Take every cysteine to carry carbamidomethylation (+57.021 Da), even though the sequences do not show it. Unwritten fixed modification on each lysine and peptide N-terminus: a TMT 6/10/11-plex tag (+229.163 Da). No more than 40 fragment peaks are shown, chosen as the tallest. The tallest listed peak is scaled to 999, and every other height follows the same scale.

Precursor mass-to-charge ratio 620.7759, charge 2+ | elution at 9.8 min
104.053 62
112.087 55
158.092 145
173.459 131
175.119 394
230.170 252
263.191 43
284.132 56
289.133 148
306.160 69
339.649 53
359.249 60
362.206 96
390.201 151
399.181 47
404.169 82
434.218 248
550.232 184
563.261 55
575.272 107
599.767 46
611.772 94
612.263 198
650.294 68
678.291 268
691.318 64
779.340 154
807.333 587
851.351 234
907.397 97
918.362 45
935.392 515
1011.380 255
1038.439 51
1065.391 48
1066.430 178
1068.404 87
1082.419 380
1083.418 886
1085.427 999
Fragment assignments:
  175.119 y1
  306.160 y2
  434.218 y3
  563.261 y4
  691.318 y5
  851.351 y6
  390.201 b1
  550.232 b2
  678.291 b3
  807.333 b4
  935.392 b5
  1066.430 b6
  158.092 y1-17
  289.133 y2-17
  918.362 b5-17
  362.206 a1
  650.294 a3
  779.340 a4
  907.397 a5
  1038.439 a6
  611.772 parent-18(2+)
  612.263 parent-17(2+)
  104.053 imm(M)
  112.087 imm(R-17)
  230.170 cleaved tag
ID: CCQEQMR
Est. probability: 99%
Elemental formula: C44[13C]4H82N15[15N]O16S3
Calculated mass: 1239.5361 Da
Precursor error: +0.9 ppm
Backbone bonds with an ion: 6 of 6
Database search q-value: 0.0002
Protein match: Tektin-5 (TEKT5, Q96M29)
Residues: 223-229
Organism: Homo sapiens
Observed mass: 1239.537 Da
Residues the ladder does not order: none

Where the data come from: organism=Homo sapiens. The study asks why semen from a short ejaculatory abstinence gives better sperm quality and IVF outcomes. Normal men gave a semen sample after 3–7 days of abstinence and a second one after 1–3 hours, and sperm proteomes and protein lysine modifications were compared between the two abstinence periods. Experimental condition: material: sperm from semen; clinical group: normal. Digestion enzyme: trypsin. The instrument in this experiment was Orbitrap Fusion; ions were fragmented by HCD.